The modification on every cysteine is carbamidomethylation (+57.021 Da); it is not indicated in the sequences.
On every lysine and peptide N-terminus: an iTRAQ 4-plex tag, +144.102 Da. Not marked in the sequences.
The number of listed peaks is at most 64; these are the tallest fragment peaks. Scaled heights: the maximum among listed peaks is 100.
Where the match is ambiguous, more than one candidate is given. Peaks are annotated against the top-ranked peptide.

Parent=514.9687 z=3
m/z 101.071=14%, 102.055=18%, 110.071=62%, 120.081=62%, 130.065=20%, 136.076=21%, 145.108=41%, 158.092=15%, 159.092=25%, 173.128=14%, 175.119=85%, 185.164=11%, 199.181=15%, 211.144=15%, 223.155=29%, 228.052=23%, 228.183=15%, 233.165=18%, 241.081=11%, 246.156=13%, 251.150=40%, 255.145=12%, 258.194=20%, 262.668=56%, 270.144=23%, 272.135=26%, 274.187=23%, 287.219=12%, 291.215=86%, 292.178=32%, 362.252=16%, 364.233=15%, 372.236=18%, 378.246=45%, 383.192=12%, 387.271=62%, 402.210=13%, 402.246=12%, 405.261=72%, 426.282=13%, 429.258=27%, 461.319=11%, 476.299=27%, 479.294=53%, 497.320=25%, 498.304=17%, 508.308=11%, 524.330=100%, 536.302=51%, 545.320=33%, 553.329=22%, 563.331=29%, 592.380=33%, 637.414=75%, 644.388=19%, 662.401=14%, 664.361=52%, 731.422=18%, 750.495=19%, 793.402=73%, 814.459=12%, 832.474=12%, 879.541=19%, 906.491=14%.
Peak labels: 101.071 (Imm-Q) | 102.055 (Imm-E) | 110.071 (Imm-H) | 120.081 (Imm-F) | 145.108 (tag ion) | 158.092 (y1-NH3) | 175.119 (y1) | 223.155 (internal LH-CO) | 251.150 (internal LH) | 262.668 (y4(2+)) | 274.187 (y2) | 292.178 (b1) | 364.233 (internal LLH) | 387.271 (y3) | 405.261 (b2) | 508.308 (a3) | 524.330 (y4) | 536.302 (b3) | 637.414 (y5) | 664.361 (b4) | 750.495 (y6) | 793.402 (b5) | 879.541 (y7) | 906.491 (b6)
Shortlist:
1) FIMQELLHIVR [99%]
Formula: C69[13C]3H119N18[15N]O16S
Monoisotopic mass: 1541.8874 Da
Error: -2.0 ppm
Explained intensity: 55%
Bonds covered: 10 of 10
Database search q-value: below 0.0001

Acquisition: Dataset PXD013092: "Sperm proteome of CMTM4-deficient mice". This one is from Mus musculus. Recorded for this sample: material: sperm; itraq mix: Cmtm4 knockout and wild type. Proteins were digested with trypsin. Data acquired on Q Exactive.